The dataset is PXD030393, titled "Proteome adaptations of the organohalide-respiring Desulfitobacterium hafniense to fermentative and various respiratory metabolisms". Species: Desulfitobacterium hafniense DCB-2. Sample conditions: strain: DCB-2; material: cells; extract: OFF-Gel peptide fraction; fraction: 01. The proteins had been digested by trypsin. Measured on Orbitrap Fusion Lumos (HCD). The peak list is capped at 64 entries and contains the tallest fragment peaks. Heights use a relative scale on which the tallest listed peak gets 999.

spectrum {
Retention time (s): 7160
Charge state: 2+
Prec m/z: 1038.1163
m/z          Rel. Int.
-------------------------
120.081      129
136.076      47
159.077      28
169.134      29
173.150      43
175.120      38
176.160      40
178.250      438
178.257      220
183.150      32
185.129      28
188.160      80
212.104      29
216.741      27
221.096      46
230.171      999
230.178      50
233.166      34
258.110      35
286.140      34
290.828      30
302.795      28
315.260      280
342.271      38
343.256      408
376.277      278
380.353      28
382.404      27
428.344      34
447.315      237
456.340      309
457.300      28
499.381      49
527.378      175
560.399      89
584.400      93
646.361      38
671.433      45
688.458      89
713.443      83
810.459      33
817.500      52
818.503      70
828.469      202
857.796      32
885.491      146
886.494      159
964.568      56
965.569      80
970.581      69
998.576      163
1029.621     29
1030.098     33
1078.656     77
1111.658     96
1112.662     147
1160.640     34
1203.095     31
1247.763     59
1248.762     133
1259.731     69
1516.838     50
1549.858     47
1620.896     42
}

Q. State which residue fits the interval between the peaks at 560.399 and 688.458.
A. Gap of 128.059 observed, consistent with residue mass 128.059 for glutamine (Q).

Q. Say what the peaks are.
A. tag ion 230.171; b1 343.256; b2 456.340; a1 315.260; y1 376.277; y2 447.315; b6 828.469; b3 527.378; b8 998.576; b7 M+1 886.494; b7 885.491; immonium F 120.081; b9 1111.658; b4 584.400; y4 688.458; y3 560.399; b5 713.443; a8 970.581; y9 1247.763; y6 964.568; y5 817.500; a3 499.381; y4-17 671.433; internal EQ 258.110; internal DGI 286.140; a2 428.344; internal LA 185.129

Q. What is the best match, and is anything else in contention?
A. [+229.1629]-ILAGEDGILFEQLAK[+229.1629] (confidence 99%)

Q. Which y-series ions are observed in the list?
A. y1, y2, y3, y4, y5, y6 and y9.

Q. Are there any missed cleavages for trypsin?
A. There are none.

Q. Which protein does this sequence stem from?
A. Peptidase U62 modulator of DNA gyrase (Dhaf_4087, B8FT80), residues 129 to 143.